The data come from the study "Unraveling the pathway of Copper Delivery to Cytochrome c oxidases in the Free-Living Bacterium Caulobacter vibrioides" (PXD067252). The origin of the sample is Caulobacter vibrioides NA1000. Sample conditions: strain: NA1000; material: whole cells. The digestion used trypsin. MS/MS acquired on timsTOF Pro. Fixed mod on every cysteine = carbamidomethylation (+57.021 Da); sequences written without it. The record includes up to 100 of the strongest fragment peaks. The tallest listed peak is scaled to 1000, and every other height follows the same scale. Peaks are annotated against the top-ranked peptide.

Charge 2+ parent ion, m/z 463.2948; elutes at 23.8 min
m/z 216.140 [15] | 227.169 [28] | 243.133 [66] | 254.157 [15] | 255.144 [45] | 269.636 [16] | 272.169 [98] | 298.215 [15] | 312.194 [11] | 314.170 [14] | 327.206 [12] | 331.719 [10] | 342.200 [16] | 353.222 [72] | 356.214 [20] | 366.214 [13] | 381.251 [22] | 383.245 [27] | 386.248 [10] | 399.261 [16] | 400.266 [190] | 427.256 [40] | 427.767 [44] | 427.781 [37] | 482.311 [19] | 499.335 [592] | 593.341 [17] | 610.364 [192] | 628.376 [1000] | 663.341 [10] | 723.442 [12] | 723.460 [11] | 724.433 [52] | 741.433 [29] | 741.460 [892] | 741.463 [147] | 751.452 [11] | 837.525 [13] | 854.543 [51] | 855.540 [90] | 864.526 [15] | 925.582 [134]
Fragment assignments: y2 +PR (272.169); y3 +K (400.266); y4 +V (499.335); y5 +E (628.376); y6 +L (741.463); y7 +L (854.543); y7++ (427.781); b3 +ALL (298.215); b4 +E (427.256); y2-NH3 (255.144); y3-NH3 (383.245); y4-NH3 (482.311); y5-H2O (610.364); y6-H2O (723.460); y6-NH3 (724.433); y7-NH3 (837.525); a4 (399.261); prec (925.582); internal LE (243.133); internal LEV (342.200)
Likeliest peptide: ALLEVKPR
P(correct): 0.99
PTMs: none | Molecular formula: C42H76N12O11 | Monoisotopic mass: 924.5757 Da | Explained intensity: 67% | Backbone bonds with an ion: 6 of 7 | Source protein: UPF0324 membrane protein CC_0425 (CC_0425, Q9AB09) | Species: Caulobacter vibrioides | Order not fixed by the main ion series: P7-R8